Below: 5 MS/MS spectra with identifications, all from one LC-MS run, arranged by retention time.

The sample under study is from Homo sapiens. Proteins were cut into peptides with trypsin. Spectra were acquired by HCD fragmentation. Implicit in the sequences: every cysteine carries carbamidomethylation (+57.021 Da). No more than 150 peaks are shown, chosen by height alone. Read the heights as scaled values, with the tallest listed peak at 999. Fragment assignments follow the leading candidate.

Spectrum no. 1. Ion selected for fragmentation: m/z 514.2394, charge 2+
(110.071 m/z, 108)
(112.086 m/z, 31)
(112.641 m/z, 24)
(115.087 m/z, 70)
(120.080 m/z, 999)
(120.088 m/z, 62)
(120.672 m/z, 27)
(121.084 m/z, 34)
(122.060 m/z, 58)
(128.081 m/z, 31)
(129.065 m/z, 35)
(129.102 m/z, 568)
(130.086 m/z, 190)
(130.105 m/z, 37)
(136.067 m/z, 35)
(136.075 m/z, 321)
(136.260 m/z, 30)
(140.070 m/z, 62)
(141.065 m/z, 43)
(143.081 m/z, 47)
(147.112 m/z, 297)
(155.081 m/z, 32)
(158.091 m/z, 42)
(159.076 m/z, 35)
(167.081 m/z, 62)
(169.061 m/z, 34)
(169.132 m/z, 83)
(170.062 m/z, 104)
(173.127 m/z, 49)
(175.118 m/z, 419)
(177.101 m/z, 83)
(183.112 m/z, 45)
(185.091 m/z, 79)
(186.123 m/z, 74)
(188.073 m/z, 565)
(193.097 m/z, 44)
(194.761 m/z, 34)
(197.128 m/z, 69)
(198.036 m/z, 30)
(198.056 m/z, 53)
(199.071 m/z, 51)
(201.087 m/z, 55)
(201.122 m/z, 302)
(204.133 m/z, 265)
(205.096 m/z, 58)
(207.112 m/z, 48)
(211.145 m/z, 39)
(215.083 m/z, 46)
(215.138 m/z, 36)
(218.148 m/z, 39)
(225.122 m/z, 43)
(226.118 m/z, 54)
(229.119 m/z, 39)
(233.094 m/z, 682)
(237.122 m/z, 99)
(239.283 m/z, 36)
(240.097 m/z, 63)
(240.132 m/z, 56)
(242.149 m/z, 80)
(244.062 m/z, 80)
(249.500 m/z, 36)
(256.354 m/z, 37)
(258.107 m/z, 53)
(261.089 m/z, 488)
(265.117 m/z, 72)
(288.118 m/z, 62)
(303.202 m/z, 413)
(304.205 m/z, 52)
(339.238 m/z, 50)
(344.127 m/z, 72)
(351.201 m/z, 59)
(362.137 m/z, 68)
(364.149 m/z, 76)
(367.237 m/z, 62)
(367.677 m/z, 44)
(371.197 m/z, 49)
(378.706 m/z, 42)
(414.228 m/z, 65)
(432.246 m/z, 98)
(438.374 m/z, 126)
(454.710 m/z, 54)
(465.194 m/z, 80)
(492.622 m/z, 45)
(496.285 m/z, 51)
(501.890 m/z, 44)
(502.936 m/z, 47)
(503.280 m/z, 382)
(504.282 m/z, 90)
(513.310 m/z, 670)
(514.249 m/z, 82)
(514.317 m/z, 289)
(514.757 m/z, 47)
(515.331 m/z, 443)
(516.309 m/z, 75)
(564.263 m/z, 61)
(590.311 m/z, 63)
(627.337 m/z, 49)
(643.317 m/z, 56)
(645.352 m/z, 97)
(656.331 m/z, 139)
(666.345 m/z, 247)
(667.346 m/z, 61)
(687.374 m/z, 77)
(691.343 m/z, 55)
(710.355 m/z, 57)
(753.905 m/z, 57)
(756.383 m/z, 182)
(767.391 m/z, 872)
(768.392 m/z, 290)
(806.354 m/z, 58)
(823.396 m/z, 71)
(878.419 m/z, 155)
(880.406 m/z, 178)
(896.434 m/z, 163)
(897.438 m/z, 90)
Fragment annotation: 147.112 -> y1 +K, 204.133 -> y2 +G, 303.202 -> y3 +V, 432.246 -> y4 +E, 503.280 -> y5 +A, 666.345 -> y6 +Y, 767.391 -> y7 +T, 896.434 -> y8 +E, 261.089 -> b2 +ME, 362.137 -> b3 +T, 129.102 -> y1-H2O, 130.086 -> y1-NH3, 186.123 -> y2-H2O, 878.419 -> y8-H2O, 344.127 -> b3-H2O, 233.094 -> a2, 364.149 -> internal-YAE, 465.194 -> internal-ETYA, 136.075 -> imm(Y), 130.105 -> y1-H2O isotope, 304.205 -> y3 isotope, 504.282 -> y5 isotope, 667.346 -> y6 isotope, 768.392 -> y7 isotope, 897.438 -> y8 isotope
Match: METYAEVGK
Posterior probability: 99%

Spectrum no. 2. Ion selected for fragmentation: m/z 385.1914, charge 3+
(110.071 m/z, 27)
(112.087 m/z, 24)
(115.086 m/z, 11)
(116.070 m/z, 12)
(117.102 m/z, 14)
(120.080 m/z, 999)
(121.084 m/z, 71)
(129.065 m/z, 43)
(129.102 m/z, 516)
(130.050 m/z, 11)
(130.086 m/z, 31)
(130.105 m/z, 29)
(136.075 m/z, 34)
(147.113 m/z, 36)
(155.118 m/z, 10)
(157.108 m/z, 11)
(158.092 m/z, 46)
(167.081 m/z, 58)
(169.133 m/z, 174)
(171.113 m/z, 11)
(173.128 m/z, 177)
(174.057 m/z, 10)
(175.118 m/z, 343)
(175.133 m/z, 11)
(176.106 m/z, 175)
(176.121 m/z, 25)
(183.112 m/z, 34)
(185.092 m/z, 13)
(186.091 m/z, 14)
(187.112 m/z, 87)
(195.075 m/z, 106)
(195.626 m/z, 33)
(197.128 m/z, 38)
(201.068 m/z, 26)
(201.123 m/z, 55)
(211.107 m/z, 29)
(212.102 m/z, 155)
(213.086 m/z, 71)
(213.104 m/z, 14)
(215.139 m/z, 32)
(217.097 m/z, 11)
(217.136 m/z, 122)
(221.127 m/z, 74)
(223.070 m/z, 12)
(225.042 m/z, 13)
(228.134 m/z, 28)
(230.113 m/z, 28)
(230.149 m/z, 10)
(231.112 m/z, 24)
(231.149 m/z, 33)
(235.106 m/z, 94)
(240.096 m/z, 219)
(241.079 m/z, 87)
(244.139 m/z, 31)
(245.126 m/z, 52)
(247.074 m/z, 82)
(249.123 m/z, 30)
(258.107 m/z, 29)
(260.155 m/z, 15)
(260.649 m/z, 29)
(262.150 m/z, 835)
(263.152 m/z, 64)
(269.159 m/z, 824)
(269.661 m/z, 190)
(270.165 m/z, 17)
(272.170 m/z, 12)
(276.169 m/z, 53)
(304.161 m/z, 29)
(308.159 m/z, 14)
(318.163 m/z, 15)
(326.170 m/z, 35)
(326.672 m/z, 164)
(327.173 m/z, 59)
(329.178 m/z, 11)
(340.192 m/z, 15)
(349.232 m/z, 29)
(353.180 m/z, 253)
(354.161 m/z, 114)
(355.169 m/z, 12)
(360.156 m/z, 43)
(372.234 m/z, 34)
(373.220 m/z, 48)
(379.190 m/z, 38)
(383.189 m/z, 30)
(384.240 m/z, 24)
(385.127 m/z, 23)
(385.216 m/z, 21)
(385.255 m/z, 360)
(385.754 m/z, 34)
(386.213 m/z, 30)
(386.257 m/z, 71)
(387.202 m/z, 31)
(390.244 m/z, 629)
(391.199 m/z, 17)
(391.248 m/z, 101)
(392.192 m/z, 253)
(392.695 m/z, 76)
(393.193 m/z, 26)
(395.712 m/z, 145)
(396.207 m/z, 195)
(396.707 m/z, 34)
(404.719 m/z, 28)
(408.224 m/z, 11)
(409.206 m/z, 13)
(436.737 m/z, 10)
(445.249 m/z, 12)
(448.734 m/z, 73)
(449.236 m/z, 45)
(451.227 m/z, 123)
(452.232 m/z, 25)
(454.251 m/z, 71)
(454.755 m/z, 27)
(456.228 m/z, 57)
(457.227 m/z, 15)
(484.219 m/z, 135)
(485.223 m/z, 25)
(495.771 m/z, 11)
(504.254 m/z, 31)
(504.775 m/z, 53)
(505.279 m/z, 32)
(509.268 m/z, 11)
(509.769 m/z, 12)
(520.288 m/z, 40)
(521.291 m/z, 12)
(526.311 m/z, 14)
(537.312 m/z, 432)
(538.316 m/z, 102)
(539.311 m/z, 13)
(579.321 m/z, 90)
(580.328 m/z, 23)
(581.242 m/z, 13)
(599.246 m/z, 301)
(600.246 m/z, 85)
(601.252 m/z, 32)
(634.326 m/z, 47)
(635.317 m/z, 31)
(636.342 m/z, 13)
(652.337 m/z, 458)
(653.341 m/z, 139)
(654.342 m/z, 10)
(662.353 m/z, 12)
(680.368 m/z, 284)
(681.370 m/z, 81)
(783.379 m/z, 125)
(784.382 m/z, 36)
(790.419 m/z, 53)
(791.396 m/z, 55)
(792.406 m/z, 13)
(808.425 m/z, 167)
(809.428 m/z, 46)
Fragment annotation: 175.118 -> y1 +R, 262.150 -> y2 +S, 390.244 -> y3 +K, 195.626 -> y3(2+), 537.312 -> y4 +F, 269.159 -> y4(2+), 652.337 -> y5 +D, 326.672 -> y5(2+), 783.379 -> y6 +M, 392.192 -> y6(2+), 448.734 -> y7(2+) +L, 258.107 -> b2 +QE, 157.108 -> y1-H2O, 158.092 -> y1-NH3, 244.139 -> y2-H2O, 245.126 -> y2-NH3, 372.234 -> y3-H2O, 373.220 -> y3-NH3, 187.112 -> y3-NH3(2+), 520.288 -> y4-NH3, 260.155 -> y4-H2O(2+), 260.649 -> y4-NH3(2+), 634.326 -> y5-H2O, 635.317 -> y5-NH3, 318.163 -> y5-NH3(2+), 383.189 -> y6-H2O(2+), 504.254 -> y8-H2O(2+), 240.096 -> b2-H2O, 241.079 -> b2-NH3, 353.180 -> b3-H2O, 354.161 -> b3-NH3, 484.219 -> b4-H2O, 599.246 -> b5-H2O, 230.113 -> a2, 379.190 -> p-H2O(3+), 247.074 -> internal-MD, 276.169 -> internal-FK, 360.156 -> internal-LMD, 391.199 -> internal-DFK, 112.087 -> imm(R-NH3), 120.080 -> imm(F), 121.084 -> imm(F) isotope, 176.121 -> y1 isotope, 263.152 -> y2 isotope, 269.661 -> y4(2+) isotope, 270.165 -> y4(2+) 2nd isotope, 327.173 -> y5(2+) isotope, 391.248 -> y3 isotope, 392.695 -> y6(2+) isotope, 393.193 -> y6(2+) 2nd isotope, 449.236 -> y7(2+) isotope, 485.223 -> b4-H2O isotope, 521.291 -> y4-NH3 isotope, 538.316 -> y4 isotope, 600.246 -> b5-H2O isotope, 601.252 -> b5-H2O 2nd isotope, 653.341 -> y5 isotope, 654.342 -> y5 2nd isotope, 784.382 -> y6 isotope
Match: QELMDFKSR
Posterior probability: 99%

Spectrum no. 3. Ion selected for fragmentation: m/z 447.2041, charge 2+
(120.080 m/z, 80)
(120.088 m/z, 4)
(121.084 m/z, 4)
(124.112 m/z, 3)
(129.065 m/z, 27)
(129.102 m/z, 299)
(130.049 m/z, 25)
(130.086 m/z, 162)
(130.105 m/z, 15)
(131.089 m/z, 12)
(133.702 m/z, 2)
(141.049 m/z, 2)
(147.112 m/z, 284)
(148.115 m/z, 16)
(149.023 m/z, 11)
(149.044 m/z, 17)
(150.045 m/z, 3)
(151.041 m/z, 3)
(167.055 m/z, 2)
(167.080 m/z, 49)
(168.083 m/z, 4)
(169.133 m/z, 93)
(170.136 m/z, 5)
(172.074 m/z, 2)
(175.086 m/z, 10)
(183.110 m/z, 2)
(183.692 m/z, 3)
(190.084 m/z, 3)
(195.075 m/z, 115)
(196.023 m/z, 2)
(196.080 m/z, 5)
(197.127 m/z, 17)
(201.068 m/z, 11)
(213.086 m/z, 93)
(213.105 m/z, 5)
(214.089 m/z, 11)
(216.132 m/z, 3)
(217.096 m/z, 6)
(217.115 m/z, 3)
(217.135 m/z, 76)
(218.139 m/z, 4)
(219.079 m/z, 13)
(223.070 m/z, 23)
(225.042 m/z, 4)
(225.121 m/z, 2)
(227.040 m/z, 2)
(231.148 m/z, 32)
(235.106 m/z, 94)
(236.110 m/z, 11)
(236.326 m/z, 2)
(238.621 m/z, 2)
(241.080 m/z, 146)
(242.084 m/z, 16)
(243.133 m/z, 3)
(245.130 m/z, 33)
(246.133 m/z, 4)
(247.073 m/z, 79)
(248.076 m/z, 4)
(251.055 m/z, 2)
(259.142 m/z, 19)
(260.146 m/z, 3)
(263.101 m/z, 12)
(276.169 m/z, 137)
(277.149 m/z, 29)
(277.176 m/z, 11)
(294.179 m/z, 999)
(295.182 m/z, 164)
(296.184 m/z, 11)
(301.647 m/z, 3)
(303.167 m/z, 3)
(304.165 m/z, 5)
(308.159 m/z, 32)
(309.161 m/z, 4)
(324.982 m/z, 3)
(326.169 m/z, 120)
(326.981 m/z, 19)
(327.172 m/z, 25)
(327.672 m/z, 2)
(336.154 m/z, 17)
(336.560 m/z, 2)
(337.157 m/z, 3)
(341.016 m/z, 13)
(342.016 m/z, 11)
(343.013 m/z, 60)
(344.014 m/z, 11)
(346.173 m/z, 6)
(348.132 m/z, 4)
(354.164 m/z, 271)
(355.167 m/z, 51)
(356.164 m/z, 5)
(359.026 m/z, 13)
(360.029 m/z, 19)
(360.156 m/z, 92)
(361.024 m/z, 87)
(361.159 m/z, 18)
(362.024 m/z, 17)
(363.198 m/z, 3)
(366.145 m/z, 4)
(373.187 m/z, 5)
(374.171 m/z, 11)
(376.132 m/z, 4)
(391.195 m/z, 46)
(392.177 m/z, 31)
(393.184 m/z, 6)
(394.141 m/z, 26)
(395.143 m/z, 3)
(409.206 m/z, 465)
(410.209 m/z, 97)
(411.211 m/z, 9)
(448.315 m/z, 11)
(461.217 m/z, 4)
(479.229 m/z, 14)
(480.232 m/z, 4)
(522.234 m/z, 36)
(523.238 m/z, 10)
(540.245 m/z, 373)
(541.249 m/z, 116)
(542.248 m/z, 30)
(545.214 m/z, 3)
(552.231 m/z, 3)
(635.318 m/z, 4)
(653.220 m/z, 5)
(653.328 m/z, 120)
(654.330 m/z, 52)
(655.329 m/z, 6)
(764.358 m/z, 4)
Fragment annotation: 147.112 -> y1 +K, 294.179 -> y2 +F, 409.206 -> y3 +D, 540.245 -> y4 +M, 653.328 -> y5 +L, 241.080 -> b2 +(pyro)-QE, 354.164 -> b3 +L, 129.102 -> y1-H2O, 130.086 -> y1-NH3, 276.169 -> y2-H2O, 391.195 -> y3-H2O, 392.177 -> y3-NH3, 522.234 -> y4-H2O, 635.318 -> y5-H2O, 764.358 -> y6-H2O, 223.070 -> b2-H2O, 336.154 -> b3-H2O, 213.086 -> a2, 326.169 -> a3, 217.135 -> internal-LM-CO, 219.079 -> internal-MD-CO, 225.121 -> internal-EL-H2O, 235.106 -> internal-DF-CO, 243.133 -> internal-EL, 245.130 -> internal-LM, 247.073 -> internal-MD, 263.101 -> internal-DF, 356.164 -> internal-ELM-H2O, 360.156 -> internal-LMD, 374.171 -> internal-ELM, 394.141 -> internal-MDF, 120.080 -> imm(F), 121.084 -> imm(F) isotope, 130.105 -> y1-H2O isotope, 131.089 -> y1-NH3 isotope, 148.115 -> y1 isotope, 214.089 -> a2 isotope, 218.139 -> internal-LM-CO isotope, 236.110 -> internal-DF-CO isotope, 242.084 -> b2 isotope, 246.133 -> internal-LM isotope, 248.076 -> internal-MD isotope, 295.182 -> y2 isotope, 296.184 -> y2 2nd isotope, 327.172 -> a3 isotope, 337.157 -> b3-H2O isotope, 355.167 -> b3 isotope, 361.159 -> internal-LMD isotope, 393.184 -> y3-NH3 isotope, 395.143 -> internal-MDF isotope, 410.209 -> y3 isotope, 411.211 -> y3 2nd isotope, 523.238 -> y4-H2O isotope, 541.249 -> y4 isotope, 542.248 -> y4 2nd isotope, 654.330 -> y5 isotope, 655.329 -> y5 2nd isotope
Match: (pyro)-QELMDFK
Posterior probability: 99%

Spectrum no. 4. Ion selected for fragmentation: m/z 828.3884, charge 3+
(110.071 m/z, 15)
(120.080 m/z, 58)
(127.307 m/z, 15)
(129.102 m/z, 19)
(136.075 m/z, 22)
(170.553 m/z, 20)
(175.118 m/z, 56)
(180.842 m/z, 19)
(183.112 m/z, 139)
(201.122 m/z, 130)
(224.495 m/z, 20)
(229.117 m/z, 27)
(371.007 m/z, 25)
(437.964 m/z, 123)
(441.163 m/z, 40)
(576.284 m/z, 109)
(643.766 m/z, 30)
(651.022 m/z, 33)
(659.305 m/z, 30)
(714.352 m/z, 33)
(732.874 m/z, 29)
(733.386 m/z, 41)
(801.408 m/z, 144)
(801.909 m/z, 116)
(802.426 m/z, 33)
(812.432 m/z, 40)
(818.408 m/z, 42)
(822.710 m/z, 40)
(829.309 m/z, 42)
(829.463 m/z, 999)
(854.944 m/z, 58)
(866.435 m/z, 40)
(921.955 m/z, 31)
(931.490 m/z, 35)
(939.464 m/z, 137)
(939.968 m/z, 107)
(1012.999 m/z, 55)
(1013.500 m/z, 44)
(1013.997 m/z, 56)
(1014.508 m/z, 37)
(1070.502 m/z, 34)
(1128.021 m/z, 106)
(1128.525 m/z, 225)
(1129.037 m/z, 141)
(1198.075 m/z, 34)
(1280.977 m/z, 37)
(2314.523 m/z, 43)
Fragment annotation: 175.118 -> y1 +R, 576.284 -> y4 +YHT, 818.408 -> y6 +LE, 931.490 -> y7 +L, 732.874 -> y11(2+), 801.408 -> y12(2+) +H, 939.464 -> y14(2+) +FE, 1012.999 -> y15(2+) +F, 1070.502 -> y16(2+) +D, 1128.021 -> y17(2+) +D, 229.117 -> b2 +EV, 441.163 -> b4-H2O, 643.766 -> b10-H2O(2+), 201.122 -> a2, 822.710 -> p-NH3(3+), 110.071 -> imm(H), 120.080 -> imm(F), 136.075 -> imm(Y), 801.909 -> y12(2+) isotope, 939.968 -> y14(2+) isotope, 1013.500 -> y15(2+) isotope, 1013.997 -> y15(2+) 2nd isotope, 1014.508 -> y15(2+) 3rd isotope, 1128.525 -> y17(2+) isotope
Match: EVDDFFEHERTFLLEYHTR
Posterior probability: 99%

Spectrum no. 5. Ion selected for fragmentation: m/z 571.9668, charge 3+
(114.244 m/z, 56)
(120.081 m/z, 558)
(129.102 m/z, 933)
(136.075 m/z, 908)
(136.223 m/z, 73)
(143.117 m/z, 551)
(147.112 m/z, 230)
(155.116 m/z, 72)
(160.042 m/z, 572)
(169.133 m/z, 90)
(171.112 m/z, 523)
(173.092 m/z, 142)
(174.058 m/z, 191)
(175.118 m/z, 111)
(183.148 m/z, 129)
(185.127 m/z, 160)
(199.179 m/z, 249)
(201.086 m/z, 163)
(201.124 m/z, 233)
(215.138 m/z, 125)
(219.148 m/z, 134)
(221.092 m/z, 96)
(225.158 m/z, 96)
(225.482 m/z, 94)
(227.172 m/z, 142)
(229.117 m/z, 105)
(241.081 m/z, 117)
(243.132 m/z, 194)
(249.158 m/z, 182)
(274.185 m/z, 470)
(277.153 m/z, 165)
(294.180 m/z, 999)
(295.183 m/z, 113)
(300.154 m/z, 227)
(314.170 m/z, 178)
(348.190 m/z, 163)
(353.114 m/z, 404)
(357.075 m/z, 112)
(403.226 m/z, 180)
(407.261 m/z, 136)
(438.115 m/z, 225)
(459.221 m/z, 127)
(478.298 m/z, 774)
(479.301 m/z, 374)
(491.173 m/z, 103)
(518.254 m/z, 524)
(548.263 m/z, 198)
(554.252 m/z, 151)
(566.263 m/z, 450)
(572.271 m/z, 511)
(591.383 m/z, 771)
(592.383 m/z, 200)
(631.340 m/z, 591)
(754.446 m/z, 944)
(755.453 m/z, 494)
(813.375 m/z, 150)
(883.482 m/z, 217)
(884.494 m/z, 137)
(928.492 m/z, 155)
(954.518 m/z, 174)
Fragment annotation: 147.112 -> y1 +K, 294.180 -> y2 +F, 407.261 -> y3 +I, 478.298 -> y4 +A, 591.383 -> y5 +L, 754.446 -> y6 +Y, 883.482 -> y7 +E, 954.518 -> y8 +A, 129.102 -> y1-H2O, 277.153 -> y2-NH3, 813.375 -> b7-NH3, 314.170 -> internal-LEA, 348.190 -> internal-YLA, 120.081 -> imm(F), 136.075 -> imm(Y), 295.183 -> y2 isotope, 479.301 -> y4 isotope, 592.383 -> y5 isotope, 755.453 -> y6 isotope
Match: MKQELEAEYLAIFK as its M+1 isotope
Posterior probability: 90%